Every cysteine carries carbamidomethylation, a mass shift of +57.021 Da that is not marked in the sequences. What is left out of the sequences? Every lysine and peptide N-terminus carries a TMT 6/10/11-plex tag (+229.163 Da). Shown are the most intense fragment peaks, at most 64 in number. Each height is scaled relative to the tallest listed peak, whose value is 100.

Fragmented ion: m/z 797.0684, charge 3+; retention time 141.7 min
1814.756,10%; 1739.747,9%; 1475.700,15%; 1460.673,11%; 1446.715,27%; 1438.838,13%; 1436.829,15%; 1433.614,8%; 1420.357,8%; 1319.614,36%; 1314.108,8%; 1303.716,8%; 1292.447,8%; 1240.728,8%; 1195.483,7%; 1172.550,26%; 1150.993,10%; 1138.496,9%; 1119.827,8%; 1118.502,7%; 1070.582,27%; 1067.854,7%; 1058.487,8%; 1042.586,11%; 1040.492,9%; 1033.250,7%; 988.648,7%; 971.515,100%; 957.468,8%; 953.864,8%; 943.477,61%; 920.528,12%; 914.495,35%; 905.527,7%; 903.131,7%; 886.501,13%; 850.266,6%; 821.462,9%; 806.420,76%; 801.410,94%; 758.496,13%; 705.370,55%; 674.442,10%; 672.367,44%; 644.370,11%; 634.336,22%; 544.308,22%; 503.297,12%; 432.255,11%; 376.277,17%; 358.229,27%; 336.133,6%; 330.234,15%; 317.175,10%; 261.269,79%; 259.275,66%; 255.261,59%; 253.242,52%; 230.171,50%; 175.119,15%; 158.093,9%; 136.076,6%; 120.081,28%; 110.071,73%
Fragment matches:
110.071: H immonium
120.081: F immonium
158.093: y(1)-NH3
175.119: y(1)
230.171: cleaved tag
330.234: a(1)
358.229: b(1)
432.255: y(4)
503.297: y(5)
544.308: b(2)
634.336: y(6)
644.370: a(3)
672.367: b(3)
705.370: y(7)
801.410: b(4)
806.420: y(8)
886.501: a(5)
914.495: b(5)
943.477: y(9)
971.515: b(6)
1040.492: y(10)-H2O
1042.586: a(7)
1070.582: b(7)
1172.550: y(11)
1319.614: y(12)
1446.715: b(10)
1475.700: y(14)
Plausible peptides:
1. QWQELGVFNDHTAMATGVR [99%]
Mods: only the fixed ones; Elemental formula: C102[13C]4H162N29[15N]O31S; Matched intensity: 63%; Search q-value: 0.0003; Protein's organism: Mytilus galloprovincialis; Observed mass: 2388.183 Da

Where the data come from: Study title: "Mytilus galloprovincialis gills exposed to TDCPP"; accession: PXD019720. Taxon: Mytilus galloprovincialis. Sample conditions: run type: fraction series; material: gills; mixed conditions: control, solvent control (acetone) and TDCPP 10 µg/L at 7 and 28 days; extract: high pH reversed-phase peptide fraction; fraction: fraction 6. Enzymatic digestion was performed using trypsin. Acquired on LTQ Orbitrap Elite.